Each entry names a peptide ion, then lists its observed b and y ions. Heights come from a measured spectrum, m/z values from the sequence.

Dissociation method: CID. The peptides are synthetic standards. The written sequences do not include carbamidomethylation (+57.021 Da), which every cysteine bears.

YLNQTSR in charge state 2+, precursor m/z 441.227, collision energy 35
175.119 <1> y1;
262.151 <6> y2;
277.155 <33> b2;
303.154 <6> y5(2+);
359.696 <2> y6(2+);
363.199 <14> y3;
391.198 <8> b3;
491.257 <10> y4;
519.256 <5> b4;
605.300 <100> y5;
620.304 <3> b5;
718.384 <6> y6

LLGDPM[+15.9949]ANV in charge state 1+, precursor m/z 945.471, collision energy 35
399.224 <1> b4;
450.202 <2> y4;
547.254 <100> y5;
643.312 <12> b6;
662.281 <5> y6;
714.349 <38> b7;
719.303 <12> y7;
828.392 <43> b8;
832.387 <4> y8

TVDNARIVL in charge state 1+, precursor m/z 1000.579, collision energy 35
500.355 <2> y4;
501.230 <2> b5;
571.393 <5> y5;
657.331 <12> b6;
685.436 <100> y6;
770.416 <7> b7;
800.462 <4> y7;
869.484 <19> b8